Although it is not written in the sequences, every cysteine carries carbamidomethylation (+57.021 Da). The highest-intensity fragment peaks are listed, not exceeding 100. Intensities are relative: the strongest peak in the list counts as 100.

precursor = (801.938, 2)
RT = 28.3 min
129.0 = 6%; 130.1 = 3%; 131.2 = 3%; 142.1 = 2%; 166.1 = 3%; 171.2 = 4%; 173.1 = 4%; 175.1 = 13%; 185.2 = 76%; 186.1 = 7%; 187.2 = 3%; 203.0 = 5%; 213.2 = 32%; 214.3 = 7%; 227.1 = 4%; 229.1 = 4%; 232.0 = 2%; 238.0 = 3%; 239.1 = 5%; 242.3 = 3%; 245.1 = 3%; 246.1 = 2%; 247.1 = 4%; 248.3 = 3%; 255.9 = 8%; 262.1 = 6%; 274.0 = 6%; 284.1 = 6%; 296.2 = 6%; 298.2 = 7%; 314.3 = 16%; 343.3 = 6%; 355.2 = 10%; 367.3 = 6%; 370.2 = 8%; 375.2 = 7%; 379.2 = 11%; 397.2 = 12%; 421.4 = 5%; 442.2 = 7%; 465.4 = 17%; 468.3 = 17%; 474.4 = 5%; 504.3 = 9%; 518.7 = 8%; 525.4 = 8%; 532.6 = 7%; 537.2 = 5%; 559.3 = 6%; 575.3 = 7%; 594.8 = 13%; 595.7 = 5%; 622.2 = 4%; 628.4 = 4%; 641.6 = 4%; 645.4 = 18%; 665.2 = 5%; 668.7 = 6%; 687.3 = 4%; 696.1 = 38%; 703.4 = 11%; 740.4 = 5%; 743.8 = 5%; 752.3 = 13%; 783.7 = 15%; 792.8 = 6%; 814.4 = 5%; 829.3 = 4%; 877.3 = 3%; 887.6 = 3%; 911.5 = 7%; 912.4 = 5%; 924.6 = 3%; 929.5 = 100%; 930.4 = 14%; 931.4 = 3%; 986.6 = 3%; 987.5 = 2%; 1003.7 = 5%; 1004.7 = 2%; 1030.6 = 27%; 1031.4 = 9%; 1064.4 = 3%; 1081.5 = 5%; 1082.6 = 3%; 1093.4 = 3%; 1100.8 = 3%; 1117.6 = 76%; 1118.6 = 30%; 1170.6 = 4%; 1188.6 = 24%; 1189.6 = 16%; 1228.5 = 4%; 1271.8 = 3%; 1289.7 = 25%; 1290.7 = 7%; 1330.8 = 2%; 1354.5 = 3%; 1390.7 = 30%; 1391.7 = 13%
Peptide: VITTASTPEKAELSR (prob. 99%)
Mods: none | Molecular formula: C68H119N19O25 | Calculated mass: 1601.8625 Da | Matched intensity: 70% | Precursor neutral mass: 1601.861 Da
Matched peaks: 175.1 -> y1, 185.2 -> a2, 213.2 -> b2, 262.1 -> y2, 296.2 -> b3-18, 314.3 -> b3, 375.2 -> y3, 397.2 -> b4-18, 465.4 -> y8(2+), 468.3 -> b5-18, 504.3 -> y4, 559.3 -> y10(2+), 575.3 -> y5, 594.8 -> y11(2+), 645.4 -> y12(2+), 696.1 -> y13(2+), 703.4 -> y6, 752.3 -> y14(2+), 814.4 -> y7-18, 911.5 -> y8-18, 912.4 -> y8-18+i, 929.5 -> y8, 930.4 -> y8+i, 1030.6 -> y9, 1031.4 -> y9+i, 1081.5 -> b11-18, 1117.6 -> y10, 1118.6 -> y10+i, 1170.6 -> y11-18, 1188.6 -> y11, 1189.6 -> y11+i, 1289.7 -> y12, 1290.7 -> y12+i, 1390.7 -> y13, 1391.7 -> y13+i

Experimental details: Sampled organism(s): Mycolicibacterium smegmatis. Protein digestion was performed with trypsin. Instrument used: Orbitrap Fusion. MS2 resolution: low (0.5 m/z tolerance).